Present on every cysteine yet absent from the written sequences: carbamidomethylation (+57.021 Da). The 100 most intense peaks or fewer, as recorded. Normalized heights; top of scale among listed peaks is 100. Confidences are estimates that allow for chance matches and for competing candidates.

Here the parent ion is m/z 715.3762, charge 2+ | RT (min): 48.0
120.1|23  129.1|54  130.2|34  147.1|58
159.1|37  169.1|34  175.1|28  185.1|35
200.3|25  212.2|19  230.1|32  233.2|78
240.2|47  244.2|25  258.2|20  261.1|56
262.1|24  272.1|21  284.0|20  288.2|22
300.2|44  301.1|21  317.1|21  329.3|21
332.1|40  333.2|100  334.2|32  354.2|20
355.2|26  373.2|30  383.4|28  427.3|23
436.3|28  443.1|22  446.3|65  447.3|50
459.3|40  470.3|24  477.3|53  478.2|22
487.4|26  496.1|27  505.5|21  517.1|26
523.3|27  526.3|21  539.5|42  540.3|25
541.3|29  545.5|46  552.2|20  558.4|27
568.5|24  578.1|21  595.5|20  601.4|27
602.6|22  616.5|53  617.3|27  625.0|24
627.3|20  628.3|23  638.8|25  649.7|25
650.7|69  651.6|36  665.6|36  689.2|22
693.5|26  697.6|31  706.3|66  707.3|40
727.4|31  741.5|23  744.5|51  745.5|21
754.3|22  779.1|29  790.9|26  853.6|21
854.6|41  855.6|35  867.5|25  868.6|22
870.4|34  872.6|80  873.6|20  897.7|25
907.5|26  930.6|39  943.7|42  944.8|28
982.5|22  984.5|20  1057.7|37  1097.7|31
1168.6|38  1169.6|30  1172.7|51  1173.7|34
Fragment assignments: 333.2 = y2 | 446.3 = y3 | 545.5 = y4 | 616.5 = y5 | 744.5 = y6 | 872.6 = y7 | 943.7 = y8 | 1057.7 = y9 | 1172.7 = y10 | 258.2 = b3 | 373.2 = b4 | 487.4 = b5 | 558.4 = b6 | 984.5 = b10 | 1097.7 = b11 | 355.2 = b4-H2O | 470.3 = b5-NH3 | 541.3 = b6-NH3 | 867.5 = b9-H2O | 706.3 = precursor-H2O++ | 617.3 = y5 isotope | 745.5 = y6 isotope | 873.6 = y7 isotope | 944.8 = y8 isotope | 1173.7 = y10 isotope
Shortlist:
1) ASVDNAQQAVIWK (99%)
Chemical formula: C63H100N18O20 | Calculated monoisotopic mass: 1428.7361 Da | Intensity explained: 30% | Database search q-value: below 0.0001 | Source protein: Adaptor complexes medium subunit family protein (TGME49_230920, A0A125YFX8) | Observed mass: 1428.738 Da | Order not shown by the fragments: A1-V3, W12-K13

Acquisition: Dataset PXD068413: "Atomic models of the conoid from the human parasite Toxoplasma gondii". The sample comes from Toxoplasma gondii. Proteolysis: trypsin. Spectra from Orbitrap Eclipse. The fragment scans are low resolution (about ±0.5 m/z).